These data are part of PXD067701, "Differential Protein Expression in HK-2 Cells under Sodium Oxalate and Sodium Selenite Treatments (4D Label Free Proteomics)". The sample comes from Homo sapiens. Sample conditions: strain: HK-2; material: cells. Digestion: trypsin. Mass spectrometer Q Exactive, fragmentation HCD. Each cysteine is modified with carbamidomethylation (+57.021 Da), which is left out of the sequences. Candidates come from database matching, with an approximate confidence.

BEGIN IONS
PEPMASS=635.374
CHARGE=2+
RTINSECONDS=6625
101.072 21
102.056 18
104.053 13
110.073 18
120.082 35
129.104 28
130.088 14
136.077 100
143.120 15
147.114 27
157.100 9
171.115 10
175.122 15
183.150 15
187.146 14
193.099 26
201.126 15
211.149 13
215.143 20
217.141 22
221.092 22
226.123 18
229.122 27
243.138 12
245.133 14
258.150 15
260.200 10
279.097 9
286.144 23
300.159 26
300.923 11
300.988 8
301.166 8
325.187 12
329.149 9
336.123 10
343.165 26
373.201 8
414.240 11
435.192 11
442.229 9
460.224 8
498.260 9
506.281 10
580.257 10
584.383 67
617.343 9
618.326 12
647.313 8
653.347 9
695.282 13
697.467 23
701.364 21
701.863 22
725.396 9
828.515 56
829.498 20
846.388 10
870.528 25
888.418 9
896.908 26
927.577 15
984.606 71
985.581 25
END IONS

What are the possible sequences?
DGIGVMLPQVLK, probability 99%

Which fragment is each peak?
101.072 (immonium Q); 104.053 (immonium M); 129.104 (y1-H2O); 130.088 (y1-NH3); 147.114 (y1); 258.150 (a3); 260.200 (y2); 286.144 (b3); 343.165 (b4); 414.240 (a5); 442.229 (b5); 584.383 (y5); 697.467 (y6); 828.515 (y7); 927.577 (y8); 984.606 (y9)

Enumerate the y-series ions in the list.
y1, y2, y5, y6, y7, y8 and y9.